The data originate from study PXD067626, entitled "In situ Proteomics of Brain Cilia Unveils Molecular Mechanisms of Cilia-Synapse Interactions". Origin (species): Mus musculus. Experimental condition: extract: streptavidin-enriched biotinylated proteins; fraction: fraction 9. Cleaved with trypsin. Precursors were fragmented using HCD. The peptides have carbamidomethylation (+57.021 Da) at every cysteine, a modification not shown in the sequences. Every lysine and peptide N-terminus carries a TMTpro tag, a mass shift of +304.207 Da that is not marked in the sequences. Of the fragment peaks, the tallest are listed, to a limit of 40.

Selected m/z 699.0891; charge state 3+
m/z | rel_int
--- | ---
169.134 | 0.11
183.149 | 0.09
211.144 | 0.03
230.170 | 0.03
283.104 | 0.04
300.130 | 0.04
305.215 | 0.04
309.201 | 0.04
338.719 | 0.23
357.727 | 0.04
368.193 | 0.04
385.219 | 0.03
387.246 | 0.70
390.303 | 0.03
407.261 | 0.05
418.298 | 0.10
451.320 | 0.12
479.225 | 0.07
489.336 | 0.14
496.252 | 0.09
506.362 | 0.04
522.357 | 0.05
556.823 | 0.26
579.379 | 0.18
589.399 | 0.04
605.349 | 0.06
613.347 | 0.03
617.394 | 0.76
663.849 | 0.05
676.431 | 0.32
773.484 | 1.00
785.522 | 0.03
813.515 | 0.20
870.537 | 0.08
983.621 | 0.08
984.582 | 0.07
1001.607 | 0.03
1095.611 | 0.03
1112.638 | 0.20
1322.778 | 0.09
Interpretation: LAQPVGNQPLPPGAK, 99%
Modifications: only the fixed ones
Chemical formula: C83[13C]14H161N21[15N]4O25
Theoretical neutral mass: 2094.2447 Da
Mass error: +0.4 ppm
Intensity explained: 85%
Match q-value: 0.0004
Source protein: FAST kinase domain-containing protein 4 (Tbrg4, Q91YM4)
Organism: Mus musculus
Measured neutral mass: 2094.245 Da
Termini: one end was not made by the enzyme
Order not shown by the fragments: P4-V5, P9-L10
Fragment annotation: 183.149 is int. PL-CO | 211.144 is int. PL | 300.130 is int. GNQ | 305.215 is tag ion | 338.719 is y4++ | 368.193 is int. PVGN | 387.246 is y5++ | 390.303 is a1+ | 418.298 is b1+ | 451.320 is y1+ | 489.336 is b2+ | 496.252 is int. PVGNQ | 522.357 is y2+ | 579.379 is y3+ | 589.399 is a3+ | 617.394 is b3+ | 676.431 is y4+ | 773.484 is y5+ | 785.522 is a5+ | 813.515 is b5+ | 870.537 is b6+ | 983.621 is y7+ | 984.582 is b7+ | 1095.611 is b8-NH3+ | 1112.638 is b8+ | 1322.778 is b10+